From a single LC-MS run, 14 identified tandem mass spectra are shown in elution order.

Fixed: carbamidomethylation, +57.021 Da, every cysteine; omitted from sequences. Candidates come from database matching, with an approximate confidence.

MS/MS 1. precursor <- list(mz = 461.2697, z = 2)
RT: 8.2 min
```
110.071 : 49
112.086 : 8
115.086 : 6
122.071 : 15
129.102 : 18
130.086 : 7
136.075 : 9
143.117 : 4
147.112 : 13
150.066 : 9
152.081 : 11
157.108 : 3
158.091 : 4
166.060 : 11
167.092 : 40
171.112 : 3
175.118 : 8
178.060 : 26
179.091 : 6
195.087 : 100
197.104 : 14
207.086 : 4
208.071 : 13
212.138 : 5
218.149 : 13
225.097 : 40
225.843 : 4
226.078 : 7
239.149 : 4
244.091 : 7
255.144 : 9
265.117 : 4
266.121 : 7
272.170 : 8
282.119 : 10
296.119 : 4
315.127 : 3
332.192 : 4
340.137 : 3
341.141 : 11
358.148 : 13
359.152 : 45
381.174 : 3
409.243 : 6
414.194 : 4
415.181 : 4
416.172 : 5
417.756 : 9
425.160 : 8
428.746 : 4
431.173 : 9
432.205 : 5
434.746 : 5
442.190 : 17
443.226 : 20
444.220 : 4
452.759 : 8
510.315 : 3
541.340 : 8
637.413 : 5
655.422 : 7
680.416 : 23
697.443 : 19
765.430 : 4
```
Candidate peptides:
1. SHGLVRPR (prob. 99%)
Chemical formula: C39H68N16O10
Explained intensity: 29%
Backbone bonds with an ion: 5 of 7
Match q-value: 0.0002
Taxon: Homo sapiens
Peaks accounted for: y1 (175.118), y2 (272.170), y6 (697.443), y7++ (417.756), b2 (225.097), b3 (282.119), y1-H2O (157.108), y1-NH3 (158.091), y2-NH3 (255.144), y4-NH3 (510.315), y6-NH3 (680.416), y7-NH3++ (409.243), b2-H2O (207.086), a2 (197.104), prec-NH3++ (452.759), immonium H (110.071), immonium R-NH3 (112.086)

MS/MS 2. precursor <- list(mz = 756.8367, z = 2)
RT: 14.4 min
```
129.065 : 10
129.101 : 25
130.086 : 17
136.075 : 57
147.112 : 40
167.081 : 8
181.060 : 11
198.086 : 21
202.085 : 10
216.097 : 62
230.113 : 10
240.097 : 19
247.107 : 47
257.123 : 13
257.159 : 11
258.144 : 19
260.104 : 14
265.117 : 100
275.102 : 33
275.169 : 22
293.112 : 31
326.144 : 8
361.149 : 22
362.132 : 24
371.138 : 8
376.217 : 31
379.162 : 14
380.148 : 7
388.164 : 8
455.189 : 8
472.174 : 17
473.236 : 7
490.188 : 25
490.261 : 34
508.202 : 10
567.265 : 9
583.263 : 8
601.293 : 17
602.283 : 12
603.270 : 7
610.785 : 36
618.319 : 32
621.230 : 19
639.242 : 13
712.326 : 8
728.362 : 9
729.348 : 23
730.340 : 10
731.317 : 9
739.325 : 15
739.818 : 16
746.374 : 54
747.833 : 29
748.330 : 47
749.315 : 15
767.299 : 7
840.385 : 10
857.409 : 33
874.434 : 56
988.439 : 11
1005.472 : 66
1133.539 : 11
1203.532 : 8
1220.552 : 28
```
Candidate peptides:
1. EYSQMQQQNTQK (prob. 99%)
Chemical formula: C61H97N19O24S
Explained intensity: 82%
Backbone bonds with an ion: 10 of 11
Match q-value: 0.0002
Taxon: Homo sapiens
Peaks accounted for: y1 (147.112), y2 (275.169), y3 (376.217), y4 (490.261), y5 (618.319), y6 (746.374), y7 (874.434), y8 (1005.472), y9 (1133.539), y9++ (567.265), y10 (1220.552), y10++ (610.785), b2 (293.112), b3 (380.148), b4 (508.202), b5 (639.242), b6 (767.299), y1-H2O (129.101), y1-NH3 (130.086), y2-H2O (257.159), y2-NH3 (258.144), y4-NH3 (473.236), y5-NH3 (601.293), y6-H2O (728.362), y6-NH3 (729.348), y7-NH3 (857.409), y8-NH3 (988.439), y10-NH3 (1203.532), b2-H2O (275.102), b3-H2O (362.132), b4-H2O (490.188), b5-H2O (621.230), a2 (265.117), prec-H2O++ (747.833), prec-NH3++ (748.330), internal SQ-H2O (198.086), internal SQ (216.097), internal TQ (230.113), internal QQ (257.123), internal QM (260.104), internal YSQ-H2O (361.149), internal YSQ (379.162), internal QMQ (388.164), immonium Y (136.075)

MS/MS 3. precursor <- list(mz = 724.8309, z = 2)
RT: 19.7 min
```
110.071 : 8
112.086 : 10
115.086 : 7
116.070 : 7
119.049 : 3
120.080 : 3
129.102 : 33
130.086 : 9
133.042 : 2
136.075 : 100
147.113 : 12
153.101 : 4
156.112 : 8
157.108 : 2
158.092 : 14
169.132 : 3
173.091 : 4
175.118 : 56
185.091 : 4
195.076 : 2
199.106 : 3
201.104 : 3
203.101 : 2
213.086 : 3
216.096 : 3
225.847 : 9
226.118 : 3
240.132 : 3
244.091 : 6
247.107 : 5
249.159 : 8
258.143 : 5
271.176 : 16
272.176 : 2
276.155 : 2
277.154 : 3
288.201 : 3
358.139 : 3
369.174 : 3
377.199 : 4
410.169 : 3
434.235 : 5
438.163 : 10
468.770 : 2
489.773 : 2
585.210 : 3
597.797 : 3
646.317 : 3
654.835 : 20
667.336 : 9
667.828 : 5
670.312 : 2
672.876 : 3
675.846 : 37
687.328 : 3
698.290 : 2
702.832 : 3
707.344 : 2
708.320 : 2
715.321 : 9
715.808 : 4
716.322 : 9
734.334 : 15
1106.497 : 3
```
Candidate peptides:
1. KDDENIPMETEK (prob. 90%)
Chemical formula: C59H97N15O25S
Explained intensity: 20%
Backbone bonds with an ion: 4 of 11
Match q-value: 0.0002
Taxon: Homo sapiens
Peaks accounted for: y1 (147.113), y2 (276.155), y3 (377.199), y6 (734.334), b6 (715.321), y1-H2O (129.102), y1-NH3 (130.086), y2-H2O (258.143), b2-H2O (226.118), b5-NH3 (585.210), b6-NH3 (698.290), a6 (687.328), prec-NH3++ (716.322)

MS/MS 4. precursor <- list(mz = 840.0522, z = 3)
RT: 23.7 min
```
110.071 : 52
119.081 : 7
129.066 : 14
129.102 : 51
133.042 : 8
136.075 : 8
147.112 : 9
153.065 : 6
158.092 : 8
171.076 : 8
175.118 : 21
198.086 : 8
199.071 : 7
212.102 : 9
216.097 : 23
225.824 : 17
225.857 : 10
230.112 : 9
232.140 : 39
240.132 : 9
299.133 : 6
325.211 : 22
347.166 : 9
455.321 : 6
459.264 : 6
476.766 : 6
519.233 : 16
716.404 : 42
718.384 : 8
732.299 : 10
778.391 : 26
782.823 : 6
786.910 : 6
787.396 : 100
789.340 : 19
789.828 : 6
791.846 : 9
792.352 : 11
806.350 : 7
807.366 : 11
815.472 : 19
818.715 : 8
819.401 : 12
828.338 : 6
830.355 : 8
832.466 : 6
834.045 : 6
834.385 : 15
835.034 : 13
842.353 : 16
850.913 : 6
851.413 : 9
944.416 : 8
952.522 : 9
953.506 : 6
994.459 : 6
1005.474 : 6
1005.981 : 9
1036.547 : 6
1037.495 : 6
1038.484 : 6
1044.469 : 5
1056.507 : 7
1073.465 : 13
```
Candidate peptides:
1. GATNTSNGDTKENEM[Oxidation]HVGSLLNGR (prob. 90%)
Chemical formula: C99H164N34O41S
Explained intensity: 32%
Backbone bonds with an ion: 10 of 23
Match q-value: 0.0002
Taxon: Homo sapiens
Peaks accounted for: y1 (175.118), y2 (232.140), y4 (459.264), y7 (716.404), y8 (815.472), y9 (952.522), y9++ (476.766), y15++ (850.913), y19++ (1037.495), b2 (129.066), b3 (230.112), y1-NH3 (158.092), b3-H2O (212.102), prec-H2O+++ (834.045), prec-NH3+++ (834.385), immonium H (110.071), y15++ iso1 (851.413)

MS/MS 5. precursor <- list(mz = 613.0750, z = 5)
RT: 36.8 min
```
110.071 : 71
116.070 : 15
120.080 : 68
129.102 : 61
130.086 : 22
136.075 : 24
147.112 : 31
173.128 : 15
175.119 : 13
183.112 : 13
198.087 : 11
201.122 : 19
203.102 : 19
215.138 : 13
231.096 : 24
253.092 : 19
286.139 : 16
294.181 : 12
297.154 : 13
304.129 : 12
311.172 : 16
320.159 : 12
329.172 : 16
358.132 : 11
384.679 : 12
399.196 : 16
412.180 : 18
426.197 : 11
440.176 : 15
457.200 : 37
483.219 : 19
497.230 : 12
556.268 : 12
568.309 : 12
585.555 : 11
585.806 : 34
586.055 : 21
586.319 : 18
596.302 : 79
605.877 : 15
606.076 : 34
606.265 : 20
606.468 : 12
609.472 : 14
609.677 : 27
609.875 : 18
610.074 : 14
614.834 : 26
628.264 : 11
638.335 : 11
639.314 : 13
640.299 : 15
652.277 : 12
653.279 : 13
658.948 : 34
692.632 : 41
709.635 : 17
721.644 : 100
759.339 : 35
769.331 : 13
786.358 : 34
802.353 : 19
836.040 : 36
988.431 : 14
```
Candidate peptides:
1. VGGNEVTELSTGSSGHDSSLFEDKNDHDK (prob. 90%)
Chemical formula: C125H193N37O53
Explained intensity: 59%
Backbone bonds with an ion: 10 of 28
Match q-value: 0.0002
Taxon: Homo sapiens
Peaks accounted for: y1 (147.112), y3 (399.196), y5 (628.264), y18+++ (658.948), y19+++ (692.632), y20+++ (721.644), y21+++ (759.339), y22+++ (802.353), y23+++ (836.040), b5 (457.200), b6 (556.268), b8 (786.358), y1-NH3 (130.086), b5-NH3 (440.176), b7-H2O (639.314), b8-NH3 (769.331), a2 (129.102), prec-H2O^5 (609.472), prec-NH3^5 (609.677), internal VT-CO (173.128), internal VT-H2O (183.112), internal VT (201.122), internal TE-CO (203.102), internal TE (231.096), internal HD (253.092), internal GGNE (358.132), immonium H (110.071), immonium F (120.080), prec-NH3^5 iso1 (609.875), prec-NH3^5 iso2 (610.074)

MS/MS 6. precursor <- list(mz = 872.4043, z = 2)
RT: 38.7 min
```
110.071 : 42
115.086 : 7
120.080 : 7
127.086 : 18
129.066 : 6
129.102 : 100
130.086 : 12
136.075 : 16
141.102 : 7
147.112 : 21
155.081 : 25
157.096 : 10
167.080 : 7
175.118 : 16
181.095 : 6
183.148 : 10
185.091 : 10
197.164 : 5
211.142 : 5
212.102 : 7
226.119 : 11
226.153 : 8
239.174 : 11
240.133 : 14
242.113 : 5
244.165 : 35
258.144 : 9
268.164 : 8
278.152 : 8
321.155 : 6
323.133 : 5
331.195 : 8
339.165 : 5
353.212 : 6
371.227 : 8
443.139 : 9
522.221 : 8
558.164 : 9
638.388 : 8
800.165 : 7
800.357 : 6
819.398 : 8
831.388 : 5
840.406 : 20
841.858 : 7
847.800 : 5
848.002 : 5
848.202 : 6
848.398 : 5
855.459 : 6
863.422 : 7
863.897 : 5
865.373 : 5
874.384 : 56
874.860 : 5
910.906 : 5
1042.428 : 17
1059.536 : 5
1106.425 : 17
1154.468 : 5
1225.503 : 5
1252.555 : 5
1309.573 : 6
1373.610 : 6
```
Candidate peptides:
1. KELGPLPDDDDM[Oxidation]ASPK (prob. 90%)
Chemical formula: C73H118N18O29S
Explained intensity: 38%
Backbone bonds with an ion: 6 of 15
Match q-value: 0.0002
Taxon: Homo sapiens
Peaks accounted for: y1 (147.112), y2 (244.165), y3 (331.195), y10 (1106.425), b2 (258.144), b3 (371.227), b6 (638.388), y1-H2O (129.102), y1-NH3 (130.086), y2-H2O (226.153), y10-CH4SO (1042.428), b2-H2O (240.133), prec-CH4SO++ (840.406), prec-NH3++ (863.897)

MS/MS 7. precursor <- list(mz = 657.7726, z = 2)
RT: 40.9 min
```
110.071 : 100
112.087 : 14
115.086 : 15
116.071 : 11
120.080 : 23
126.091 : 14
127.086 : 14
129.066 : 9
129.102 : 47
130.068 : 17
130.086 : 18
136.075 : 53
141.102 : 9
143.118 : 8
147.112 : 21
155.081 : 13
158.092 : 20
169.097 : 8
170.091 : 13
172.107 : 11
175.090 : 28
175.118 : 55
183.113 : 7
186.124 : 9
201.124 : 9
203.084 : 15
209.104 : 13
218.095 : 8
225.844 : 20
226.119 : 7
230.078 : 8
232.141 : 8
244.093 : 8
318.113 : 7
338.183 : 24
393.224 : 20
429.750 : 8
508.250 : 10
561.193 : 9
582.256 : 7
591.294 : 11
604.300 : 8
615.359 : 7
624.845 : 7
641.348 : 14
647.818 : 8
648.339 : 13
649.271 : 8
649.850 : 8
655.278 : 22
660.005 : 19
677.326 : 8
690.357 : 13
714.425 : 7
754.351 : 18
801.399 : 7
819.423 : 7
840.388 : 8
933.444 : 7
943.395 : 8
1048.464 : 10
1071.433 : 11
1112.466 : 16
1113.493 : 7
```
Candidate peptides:
1. MADNEVM[Oxidation]DAFR (prob. 99%)
Chemical formula: C53H83N15O20S2
Explained intensity: 30%
Backbone bonds with an ion: 7 of 10
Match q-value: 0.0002
Taxon: Homo sapiens
Peaks accounted for: y1 (175.118), y3 (393.224), y4 (508.250), y5 (655.278), y6 (754.351), y9 (1112.466), b2 (203.084), b3 (318.113), b5 (561.193), y1-NH3 (158.092), y6-CH4SO (690.357), y8-CH4SO (933.444), y9-CH4SO (1048.464), a2 (175.090), immonium R-NH3 (112.087), immonium F (120.080)

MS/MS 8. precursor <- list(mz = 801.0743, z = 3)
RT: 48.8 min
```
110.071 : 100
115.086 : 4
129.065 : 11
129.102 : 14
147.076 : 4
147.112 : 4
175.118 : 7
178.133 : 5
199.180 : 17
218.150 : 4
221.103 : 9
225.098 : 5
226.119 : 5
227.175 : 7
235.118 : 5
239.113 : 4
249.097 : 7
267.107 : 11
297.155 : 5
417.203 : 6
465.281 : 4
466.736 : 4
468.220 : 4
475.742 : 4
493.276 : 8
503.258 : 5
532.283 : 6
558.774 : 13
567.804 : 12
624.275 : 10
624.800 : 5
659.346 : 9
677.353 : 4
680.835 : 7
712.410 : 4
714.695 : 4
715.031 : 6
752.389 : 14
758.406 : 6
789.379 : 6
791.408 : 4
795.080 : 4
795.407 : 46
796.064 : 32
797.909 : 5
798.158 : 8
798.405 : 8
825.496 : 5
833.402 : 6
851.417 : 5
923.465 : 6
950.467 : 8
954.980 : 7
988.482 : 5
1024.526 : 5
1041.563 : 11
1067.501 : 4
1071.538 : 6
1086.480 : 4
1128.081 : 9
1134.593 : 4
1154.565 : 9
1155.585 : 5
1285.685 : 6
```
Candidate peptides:
1. RHENNLSVLAISNM[Oxidation]EASSTLAK (prob. 90%)
Chemical formula: C99H169N31O36S
Explained intensity: 47%
Backbone bonds with an ion: 8 of 21
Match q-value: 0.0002
Taxon: Homo sapiens
Peaks accounted for: y1 (147.112), y2 (218.150), y10 (1067.501), b7 (851.417), b8 (950.467), b8++ (475.742), b9++ (532.283), b10 (1134.593), b10++ (567.804), b14++ (798.405), y1-H2O (129.102), y9-H2O++ (468.220), b7-H2O (833.402), b7-H2O++ (417.203), b8-H2O++ (466.736), b12-NH3++ (659.346), prec-H2O+++ (795.080), prec-NH3+++ (795.407), internal HE-CO (239.113), internal HE-H2O (249.097), internal HE (267.107), immonium H (110.071)

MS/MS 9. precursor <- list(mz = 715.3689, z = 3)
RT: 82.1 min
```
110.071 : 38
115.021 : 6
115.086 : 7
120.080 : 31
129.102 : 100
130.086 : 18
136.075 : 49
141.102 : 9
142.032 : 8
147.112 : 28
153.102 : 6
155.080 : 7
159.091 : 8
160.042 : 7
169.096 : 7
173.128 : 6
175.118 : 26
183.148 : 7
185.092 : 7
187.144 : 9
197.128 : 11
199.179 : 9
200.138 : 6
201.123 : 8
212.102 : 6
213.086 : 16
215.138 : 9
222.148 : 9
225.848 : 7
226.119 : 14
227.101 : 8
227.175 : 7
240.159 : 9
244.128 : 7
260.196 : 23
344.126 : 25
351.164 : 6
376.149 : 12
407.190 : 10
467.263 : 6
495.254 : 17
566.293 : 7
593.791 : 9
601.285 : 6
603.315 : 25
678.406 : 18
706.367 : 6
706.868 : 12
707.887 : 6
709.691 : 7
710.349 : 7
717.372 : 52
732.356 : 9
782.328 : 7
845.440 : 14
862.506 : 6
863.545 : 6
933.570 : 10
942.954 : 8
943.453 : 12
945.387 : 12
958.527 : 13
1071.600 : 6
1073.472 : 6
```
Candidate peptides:
1. KDYPDYYKIILEPMDLK (prob. 99%)
Chemical formula: C101H154N20O29S
Explained intensity: 49%
Backbone bonds with an ion: 11 of 16
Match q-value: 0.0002
Taxon: Homo sapiens
Peaks accounted for: y1 (147.112), y2 (260.196), y5 (603.315), y6 (732.356), y7 (845.440), y8 (958.527), y9 (1071.600), b2 (244.128), b3 (407.190), b6 (782.328), b7 (945.387), b9++ (593.791), b11++ (706.868), b15++ (942.954), y1-H2O (129.102), y1-NH3 (130.086), b2-H2O (226.119), b2-NH3 (227.101), prec-NH3+++ (709.691), internal PMD (344.126), internal DYP (376.149), immonium Y (136.075), b15++ iso1 (943.453)

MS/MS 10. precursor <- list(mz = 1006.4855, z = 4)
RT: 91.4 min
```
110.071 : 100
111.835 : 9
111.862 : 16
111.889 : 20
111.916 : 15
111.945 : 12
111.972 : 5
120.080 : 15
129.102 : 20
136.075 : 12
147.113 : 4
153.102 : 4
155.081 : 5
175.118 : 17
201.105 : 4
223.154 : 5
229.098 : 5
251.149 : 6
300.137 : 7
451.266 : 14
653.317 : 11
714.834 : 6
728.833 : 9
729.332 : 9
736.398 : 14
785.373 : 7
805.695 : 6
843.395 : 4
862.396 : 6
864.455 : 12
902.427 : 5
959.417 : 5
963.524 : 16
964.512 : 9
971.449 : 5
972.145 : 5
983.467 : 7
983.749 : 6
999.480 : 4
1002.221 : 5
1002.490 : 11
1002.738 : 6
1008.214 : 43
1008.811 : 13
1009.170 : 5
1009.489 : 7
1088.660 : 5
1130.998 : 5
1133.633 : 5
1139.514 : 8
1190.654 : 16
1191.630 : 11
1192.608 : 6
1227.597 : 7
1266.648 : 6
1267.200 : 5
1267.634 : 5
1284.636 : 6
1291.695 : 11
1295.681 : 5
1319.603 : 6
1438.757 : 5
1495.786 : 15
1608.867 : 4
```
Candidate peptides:
1. KICNHPYMFQHIEESFSEHLGFTGGIVQGLDLYR (prob. 90%)
Chemical formula: C182H268N48O52S2
Explained intensity: 53%
Backbone bonds with an ion: 16 of 33
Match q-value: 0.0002
Taxon: Homo sapiens
Peaks accounted for: y1 (175.118), y3 (451.266), y6 (736.398), y7 (864.455), y8 (963.524), y10 (1133.633), y11 (1190.654), y12 (1291.695), y13 (1438.757), y14 (1495.786), y15 (1608.867), y22++ (1227.597), b5 (653.317), b10 (1319.603), b11++ (728.833), b12++ (785.373), b18++ (1139.514), b19+++ (805.695), b20+++ (843.395), b21+++ (862.396), b18-NH3++ (1130.998), prec-NH3++++ (1002.221), internal HI-CO (223.154), internal HI (251.149), immonium H (110.071), immonium F (120.080), immonium Y (136.075), b11++ iso1 (729.332)

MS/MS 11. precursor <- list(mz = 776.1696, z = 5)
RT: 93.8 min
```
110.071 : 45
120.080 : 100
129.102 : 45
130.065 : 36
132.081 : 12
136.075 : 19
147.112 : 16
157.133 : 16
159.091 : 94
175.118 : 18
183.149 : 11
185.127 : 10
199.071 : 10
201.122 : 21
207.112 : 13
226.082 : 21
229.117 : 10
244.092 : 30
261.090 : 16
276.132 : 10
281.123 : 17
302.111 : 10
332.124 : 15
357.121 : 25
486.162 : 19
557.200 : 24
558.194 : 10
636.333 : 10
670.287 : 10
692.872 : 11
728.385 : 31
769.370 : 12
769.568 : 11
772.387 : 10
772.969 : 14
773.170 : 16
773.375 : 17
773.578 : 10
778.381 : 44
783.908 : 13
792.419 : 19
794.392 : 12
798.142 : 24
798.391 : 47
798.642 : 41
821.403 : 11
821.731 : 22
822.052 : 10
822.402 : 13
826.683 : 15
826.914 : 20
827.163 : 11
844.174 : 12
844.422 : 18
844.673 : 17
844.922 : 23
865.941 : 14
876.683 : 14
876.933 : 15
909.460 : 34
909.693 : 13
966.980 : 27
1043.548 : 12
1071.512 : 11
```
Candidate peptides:
1. ENMEAISPLKNGMVEDWDSFQAILDHTYKMHVK (prob. 90%)
Chemical formula: C171H262N44O53S3
Explained intensity: 58%
Backbone bonds with an ion: 12 of 32
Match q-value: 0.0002
Taxon: Homo sapiens
Peaks accounted for: y1 (147.112), y8 (1043.548), y10++ (636.333), y11++ (692.872), y12++ (728.385), y13++ (792.419), y14++ (865.941), y15++ (909.460), y16++ (966.980), y20+++ (821.403), b2 (244.092), b15++ (822.402), y1-H2O (129.102), y13-NH3++ (783.908), b2-H2O (226.082), b3-H2O (357.121), b4-H2O (486.162), b5-H2O (557.200), b5-NH3 (558.194), b6-H2O (670.287), internal AI-CO (157.133), internal AI (185.127), internal IS (201.122), internal VE (229.117), internal ME (261.090), internal FQ (276.132), internal DW (302.111), internal MEA (332.124), immonium H (110.071), immonium F (120.080), immonium Y (136.075), immonium W (159.091), y20+++ iso1 (821.731)

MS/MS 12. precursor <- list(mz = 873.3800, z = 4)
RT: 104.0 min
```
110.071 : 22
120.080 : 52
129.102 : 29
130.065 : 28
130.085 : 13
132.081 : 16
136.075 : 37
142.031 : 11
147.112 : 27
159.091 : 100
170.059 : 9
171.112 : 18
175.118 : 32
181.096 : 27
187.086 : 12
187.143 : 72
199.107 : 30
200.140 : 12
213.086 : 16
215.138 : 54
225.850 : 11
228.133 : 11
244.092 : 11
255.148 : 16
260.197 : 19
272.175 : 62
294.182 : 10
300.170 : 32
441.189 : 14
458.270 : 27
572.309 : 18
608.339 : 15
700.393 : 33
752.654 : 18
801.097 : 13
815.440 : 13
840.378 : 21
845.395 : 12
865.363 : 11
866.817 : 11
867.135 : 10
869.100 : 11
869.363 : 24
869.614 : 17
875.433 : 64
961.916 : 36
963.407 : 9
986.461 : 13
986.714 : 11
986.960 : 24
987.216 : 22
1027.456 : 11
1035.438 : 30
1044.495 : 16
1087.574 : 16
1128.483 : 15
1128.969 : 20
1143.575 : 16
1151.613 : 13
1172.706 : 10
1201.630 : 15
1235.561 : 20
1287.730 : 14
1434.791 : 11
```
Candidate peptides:
1. WILDTDTFNEWM[Oxidation]NEEDYEVNDDKNPVSR (prob. 90%)
Chemical formula: C151H216N38O56S
Explained intensity: 39%
Backbone bonds with an ion: 12 of 27
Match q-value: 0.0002
Taxon: Homo sapiens
Peaks accounted for: y1 (175.118), y4 (458.270), y5 (572.309), y7 (815.440), y9 (1044.495), y10 (1143.575), y14++ (840.378), y16++ (961.916), y17++ (1035.438), y18++ (1128.483), y18+++ (752.654), b2 (300.170), b7 (845.395), b10 (1235.561), a2 (272.175), immonium F (120.080), immonium Y (136.075), immonium W (159.091)

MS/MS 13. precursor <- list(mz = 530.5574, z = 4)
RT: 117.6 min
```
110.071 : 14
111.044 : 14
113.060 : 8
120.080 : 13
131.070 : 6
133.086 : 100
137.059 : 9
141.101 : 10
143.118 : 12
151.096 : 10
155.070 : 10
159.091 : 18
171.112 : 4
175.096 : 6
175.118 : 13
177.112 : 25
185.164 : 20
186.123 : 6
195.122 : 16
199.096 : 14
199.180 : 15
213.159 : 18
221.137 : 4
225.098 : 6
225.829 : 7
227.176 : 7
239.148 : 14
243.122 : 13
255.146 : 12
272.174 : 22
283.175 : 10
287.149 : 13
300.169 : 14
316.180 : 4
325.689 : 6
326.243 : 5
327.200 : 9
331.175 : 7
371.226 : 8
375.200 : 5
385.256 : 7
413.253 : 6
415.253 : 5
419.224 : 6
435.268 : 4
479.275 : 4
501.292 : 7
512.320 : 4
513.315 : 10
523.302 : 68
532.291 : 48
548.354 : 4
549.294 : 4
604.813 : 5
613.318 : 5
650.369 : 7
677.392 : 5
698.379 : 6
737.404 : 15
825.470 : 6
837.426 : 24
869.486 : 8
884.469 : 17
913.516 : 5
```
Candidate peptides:
1. VLLWLVGLQNVFSHQLPR (prob. 99%)
Chemical formula: C101H159N27O23
Explained intensity: 28%
Backbone bonds with an ion: 13 of 17
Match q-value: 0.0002
Taxon: Homo sapiens
Peaks accounted for: y1 (175.118), y2 (272.174), y3 (385.256), y4 (513.315), y5 (650.369), y5++ (325.689), y6 (737.404), y7 (884.469), y9++ (549.294), y10++ (613.318), y12++ (698.379), b2 (213.159), b3 (326.243), b4 (512.320), y2-NH3 (255.146), y10-NH3++ (604.813), a2 (185.164), internal LLW (413.253), immonium H (110.071), immonium F (120.080), immonium W (159.091)

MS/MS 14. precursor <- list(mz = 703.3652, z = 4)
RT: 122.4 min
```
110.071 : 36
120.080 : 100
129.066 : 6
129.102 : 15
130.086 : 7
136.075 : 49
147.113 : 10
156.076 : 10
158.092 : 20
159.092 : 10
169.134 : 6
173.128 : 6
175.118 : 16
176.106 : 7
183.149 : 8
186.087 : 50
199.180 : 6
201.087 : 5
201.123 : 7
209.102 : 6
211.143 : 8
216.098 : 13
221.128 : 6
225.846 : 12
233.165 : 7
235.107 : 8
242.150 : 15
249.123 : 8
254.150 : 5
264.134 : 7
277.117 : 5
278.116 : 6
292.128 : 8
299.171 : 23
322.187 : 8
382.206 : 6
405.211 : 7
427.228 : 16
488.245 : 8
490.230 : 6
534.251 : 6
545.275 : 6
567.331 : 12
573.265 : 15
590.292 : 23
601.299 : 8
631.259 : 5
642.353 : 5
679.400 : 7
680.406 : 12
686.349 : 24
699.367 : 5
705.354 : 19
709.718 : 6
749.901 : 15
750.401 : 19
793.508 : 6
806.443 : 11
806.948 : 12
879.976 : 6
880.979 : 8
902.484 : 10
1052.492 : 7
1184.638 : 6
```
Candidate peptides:
1. FTEGVLYNQFLSQVDFELLLAHAR (prob. 90%)
Chemical formula: C131H196N32O37
Explained intensity: 43%
Backbone bonds with an ion: 10 of 23
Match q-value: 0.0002
Taxon: Homo sapiens
Peaks accounted for: y1 (175.118), y5 (567.331), y7 (793.508), y10 (1184.638), y11++ (642.353), y13++ (749.901), y14++ (806.443), y15++ (879.976), b2 (249.123), b5 (534.251), b9 (1052.492), y1-NH3 (158.092), a2 (221.128), internal LAH (322.187), internal QVDF (490.230), immonium H (110.071), immonium F (120.080), immonium Y (136.075), y13++ iso1 (750.401), y14++ iso1 (806.948)

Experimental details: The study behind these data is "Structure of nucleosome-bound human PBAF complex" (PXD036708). The sample derives from Homo sapiens. Recorded for this sample: strain: Expi293F; material: purified recombinant PBAF complex bound to acetylated nucleosome; treatment: DSS cross-linking with ADP-BeF3. The peptides result from digestion with trypsin. Recorded with HCD fragmentation (instrument: Q Exactive).